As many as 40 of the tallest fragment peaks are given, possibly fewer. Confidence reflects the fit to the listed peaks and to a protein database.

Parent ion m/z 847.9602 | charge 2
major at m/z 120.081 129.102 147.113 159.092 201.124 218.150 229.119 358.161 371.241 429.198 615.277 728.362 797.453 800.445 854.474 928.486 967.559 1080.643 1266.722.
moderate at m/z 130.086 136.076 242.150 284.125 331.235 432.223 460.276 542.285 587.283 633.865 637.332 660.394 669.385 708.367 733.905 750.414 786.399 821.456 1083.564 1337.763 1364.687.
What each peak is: y1 at 147.113, y2 at 218.150, y3 at 331.235, y4 at 460.276, y6 at 660.394, y7 at 797.453, y8 at 854.474, y9 at 967.559, y10 at 1080.643, y11 at 1266.722, y11^2 at 633.865, y12 at 1337.763, y12^2 at 669.385, y13^2 at 733.905, b2 at 229.119, b3 at 358.161, b4 at 429.198, b5 at 615.277, b6 at 728.362, b12 at 1364.687, y1-H2O at 129.102, y1-NH3 at 130.086, a2 at 201.124, a5 at 587.283, immonium W at 159.092
Likeliest peptide: DIEAWLIGHTVELAK
Reliability: secure
Other contenders: nothing close
Modified residues: none
Formula: C78H123N19O23
Calculated monoisotopic mass: 1693.9039 Da
Share of listed intensity explained: 78%
From protein: Glutamine amidotransferase (H16_A1917, Q0KAF3)
Residues: 185-199
Observed mass: 1693.906 Da
Stretches of unproven order: D1-I2, T10-V11

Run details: Sample from Cupriavidus necator H16. Experimental condition: strain: H16 (DSM 428); genome: GCA_000009285.2; material: whole cells; setting: chemostat steady state; medium: minimal medium, ammonium limitation (fructose carbon source); dilution rate: 0.25 per hour. The digestion used trypsin. Acquired on Q Exactive HF with HCD.